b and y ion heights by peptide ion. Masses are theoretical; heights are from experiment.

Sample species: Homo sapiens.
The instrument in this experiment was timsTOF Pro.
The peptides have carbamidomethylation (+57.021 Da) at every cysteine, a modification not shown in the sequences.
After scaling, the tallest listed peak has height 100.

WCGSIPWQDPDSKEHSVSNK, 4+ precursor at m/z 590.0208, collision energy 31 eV
261.156, 30.5 (y2+)
347.117, 93.5 (b2+)
348.188, 26.2 (y3+)
400.698, 26.2 (y7++)
404.139, 37.1 (b3+)
447.256, 18.2 (y4+)
491.171, 54.1 (b4+)
508.262, 43.6 (y9++)
534.288, 37.8 (y5+)
565.775, 45.6 (y10++)
604.255, 86.5 (b5+)
614.302, 100.0 (y11++)
671.347, 8.5 (y6+)
671.815, 62.2 (y12++)
701.308, 21.6 (b6+)
735.845, 35.1 (y13++)
800.390, 23.5 (y7+)
828.884, 32.8 (y14++)
877.411, 21.6 (y15++)
887.387, 3.9 (b7+)
1130.544, 8.9 (y10+)
1227.596, 26.2 (y11+)

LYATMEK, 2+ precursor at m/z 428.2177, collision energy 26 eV
276.155, 100.0 (y2+)
277.155, 86.6 (b2+)
407.196, 64.9 (y3+)
508.244, 77.3 (y4+)
579.281, 58.7 (y5+)
580.280, 52.6 (b5+)
742.344, 58.7 (y6+)

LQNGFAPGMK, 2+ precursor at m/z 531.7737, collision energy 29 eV
242.150, 70.2 (b2+)
432.228, 100.0 (y4+)
503.265, 51.8 (y5+)
707.354, 29.8 (y7+)
785.394, 14.9 (b8+)
821.397, 36.9 (y8+)
949.456, 46.8 (y9+)

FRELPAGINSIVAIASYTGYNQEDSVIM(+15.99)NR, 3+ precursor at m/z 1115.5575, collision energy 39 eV
289.162, 52.6 (y2+)
386.211, 54.4 (b7++)
433.219, 49.7 (b3+)
436.197, 29.8 (y3+)
442.753, 38.6 (b8++)
543.291, 49.1 (b10++)
546.303, 36.3 (b4+)
549.281, 60.8 (y4+)
599.833, 37.4 (b11++)
648.350, 50.9 (y5+)
649.367, 57.9 (b12++)
684.885, 97.7 (b13++)
692.812, 100.0 (y11++)
714.393, 40.9 (b6+)
735.382, 13.5 (y6+)
741.427, 25.7 (b14++)
771.415, 46.8 (b7+)
771.846, 53.2 (y13++)
776.946, 91.2 (b15++)
820.462, 52.1 (b16++)
850.409, 31.0 (y7+)
853.378, 57.9 (y14++)
884.499, 45.0 (b8+)
901.994, 18.1 (b17++)
952.517, 70.2 (b18++)
979.451, 47.9 (y8+)
988.955, 71.3 (y17++)
998.542, 45.6 (b9+)
1062.560, 31.0 (b20++)
1085.574, 24.0 (b10+)
1119.581, 36.3 (b21++)
1183.611, 49.7 (b22++)
1198.658, 34.5 (b11+)
1221.553, 14.0 (y10+)
1231.087, 36.3 (y22++)
1297.726, 14.0 (b12+)
1305.645, 64.9 (b24++)
1349.161, 45.0 (b25++)
1368.763, 25.1 (b13+)
1398.696, 49.1 (b26++)
1400.185, 14.0 (y26++)
1441.638, 36.8 (y12+)
1481.848, 29.8 (b14+)
1542.685, 28.1 (y13+)

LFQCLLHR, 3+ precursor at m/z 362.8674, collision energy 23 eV
312.178, 64.6 (y2+)
349.692, 100.0 (y5++)
389.218, 89.2 (b3+)
425.262, 65.4 (y3+)
487.255, 76.2 (y7++)
538.346, 36.9 (y4+)
698.377, 66.2 (y5+)
826.435, 54.6 (y6+)

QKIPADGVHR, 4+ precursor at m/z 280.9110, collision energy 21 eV
312.178, 58.7 (y2+)
376.196, 96.9 (y7++)
411.246, 56.7 (y3+)
468.268, 100.0 (y4+)
583.295, 37.1 (y5+)
654.332, 49.5 (y6+)

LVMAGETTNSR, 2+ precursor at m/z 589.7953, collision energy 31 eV
213.160, 31.1 (b2+)
344.200, 46.2 (b3+)
415.237, 31.9 (b4+)
477.242, 58.0 (y4+)
578.289, 100.0 (y5+)
707.332, 9.2 (y6+)
764.353, 74.8 (y7+)
835.390, 53.8 (y8+)
966.431, 69.7 (y9+)
1065.499, 42.8 (y10+)

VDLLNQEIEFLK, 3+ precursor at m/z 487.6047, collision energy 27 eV
328.187, 98.8 (b3+)
407.265, 75.3 (y3+)
441.271, 94.1 (b4+)
536.308, 100.0 (y4+)
555.314, 44.7 (b5+)
649.392, 80.0 (y5+)
683.372, 27.1 (b6+)
778.435, 67.0 (y6+)

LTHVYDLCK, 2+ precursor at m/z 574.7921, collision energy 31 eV
307.143, 55.6 (y2+)
352.198, 100.0 (b3+)
420.228, 55.6 (y3+)
451.266, 81.7 (b4+)
535.254, 47.2 (y4+)
614.330, 18.9 (b5+)
698.318, 67.8 (y5+)
729.357, 54.4 (b6+)
797.386, 92.2 (y6+)
842.441, 25.0 (b7+)
934.445, 26.1 (y7+)
1002.471, 11.1 (b8+)